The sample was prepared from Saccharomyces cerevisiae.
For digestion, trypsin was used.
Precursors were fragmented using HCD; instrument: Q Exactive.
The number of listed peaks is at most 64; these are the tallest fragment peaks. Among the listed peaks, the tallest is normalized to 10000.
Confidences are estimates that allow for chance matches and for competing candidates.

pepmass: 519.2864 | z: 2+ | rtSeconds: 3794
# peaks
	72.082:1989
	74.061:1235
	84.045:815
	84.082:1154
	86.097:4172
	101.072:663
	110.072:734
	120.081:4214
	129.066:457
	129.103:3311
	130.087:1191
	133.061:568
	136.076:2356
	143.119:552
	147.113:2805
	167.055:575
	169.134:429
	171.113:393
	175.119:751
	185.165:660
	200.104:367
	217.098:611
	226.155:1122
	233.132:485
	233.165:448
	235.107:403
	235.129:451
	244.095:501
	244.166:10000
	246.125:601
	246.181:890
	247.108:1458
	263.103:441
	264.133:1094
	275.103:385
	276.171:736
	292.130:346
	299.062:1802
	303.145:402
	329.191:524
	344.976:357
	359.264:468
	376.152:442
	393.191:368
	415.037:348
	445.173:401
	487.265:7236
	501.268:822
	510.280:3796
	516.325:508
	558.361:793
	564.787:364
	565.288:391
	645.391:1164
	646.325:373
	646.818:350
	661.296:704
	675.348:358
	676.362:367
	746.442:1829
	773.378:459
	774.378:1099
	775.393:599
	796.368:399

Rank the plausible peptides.
#1 QYTSAQLVK	high

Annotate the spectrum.
mz,ion
147.113,y1
246.181,y2
359.264,y3
244.166,y4^2+
558.361,y5
645.391,y6
746.442,y7
292.130,b2
129.103,y1-H2O
130.087,y1-NH3
275.103,b2-NH3
376.152,b3-NH3
661.296,b6-H2O
774.378,b7-H2O
101.072,a1
264.133,a2
510.280,parent-H2O^2+
200.104,internal AQ
72.082,imm. V
74.061,imm. T
84.045,imm. Q-NH3
84.082,imm. K-NH3
86.097,imm. L/I
136.076,imm. Y

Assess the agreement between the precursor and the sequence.
The calculated m/z is 519.2849, so the error is +2.8 ppm.

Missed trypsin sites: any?
Zero.

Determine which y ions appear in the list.
y1, y2, y3, y4, y5, y6 and y7.